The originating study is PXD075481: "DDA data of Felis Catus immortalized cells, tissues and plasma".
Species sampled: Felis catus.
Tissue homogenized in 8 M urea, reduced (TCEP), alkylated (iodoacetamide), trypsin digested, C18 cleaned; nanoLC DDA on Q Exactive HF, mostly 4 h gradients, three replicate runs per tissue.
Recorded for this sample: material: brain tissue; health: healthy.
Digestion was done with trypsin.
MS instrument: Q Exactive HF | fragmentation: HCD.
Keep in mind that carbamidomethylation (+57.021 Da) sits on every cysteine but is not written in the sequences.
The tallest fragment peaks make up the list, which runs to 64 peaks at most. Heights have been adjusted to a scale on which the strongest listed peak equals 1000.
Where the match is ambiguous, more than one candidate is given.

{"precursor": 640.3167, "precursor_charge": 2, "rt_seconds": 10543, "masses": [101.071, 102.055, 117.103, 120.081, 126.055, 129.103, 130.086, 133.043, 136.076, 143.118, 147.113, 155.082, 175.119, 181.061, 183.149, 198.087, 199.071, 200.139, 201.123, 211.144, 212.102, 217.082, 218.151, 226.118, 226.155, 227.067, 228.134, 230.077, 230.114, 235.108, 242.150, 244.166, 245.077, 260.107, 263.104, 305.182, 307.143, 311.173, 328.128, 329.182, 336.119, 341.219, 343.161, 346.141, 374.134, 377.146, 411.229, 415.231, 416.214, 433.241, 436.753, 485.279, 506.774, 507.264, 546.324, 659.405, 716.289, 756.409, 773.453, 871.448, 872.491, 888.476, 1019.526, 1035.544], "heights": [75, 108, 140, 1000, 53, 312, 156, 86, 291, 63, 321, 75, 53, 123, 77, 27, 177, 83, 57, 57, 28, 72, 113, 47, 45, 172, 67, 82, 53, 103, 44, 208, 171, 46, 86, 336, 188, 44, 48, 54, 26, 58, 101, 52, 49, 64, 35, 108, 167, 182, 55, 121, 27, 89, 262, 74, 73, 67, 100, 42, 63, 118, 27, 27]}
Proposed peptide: EDFDNLLQSAK, probability 99%
Chemical formula: C55H86N14O21
Calculated monoisotopic mass: 1278.6092 Da
Precursor mass error: +7.5 ppm
Backbone bonds with an ion: 9 of 10
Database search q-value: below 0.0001
Protein's organism: Felis catus
Neutral mass: 1278.619 Da
What each peak is: 147.113 = y1, 218.151 = y2, 305.182 = y3, 433.241 = y4, 546.324 = y5, 659.405 = y6, 773.453 = y7, 888.476 = y8, 1035.544 = y9, 245.077 = b2, 129.103 = y1-H2O, 130.086 = y1-NH3, 200.139 = y2-H2O, 201.123 = y2-NH3, 415.231 = y4-H2O, 416.214 = y4-NH3, 871.448 = y8-NH3, 227.067 = b2-H2O, 374.134 = b3-H2O, 716.289 = b6-H2O, 102.055 = a1, 217.082 = a2, 228.134 = internal NL, 230.077 = internal DN, 235.108 = internal DF-CO, 242.150 = internal LQ, 263.104 = internal DF, 311.173 = internal LQS-H2O, 329.182 = internal LQS, 341.219 = internal NLL, 343.161 = internal DNL, 377.146 = internal FDN, 101.071 = imm(Q), 120.081 = imm(F)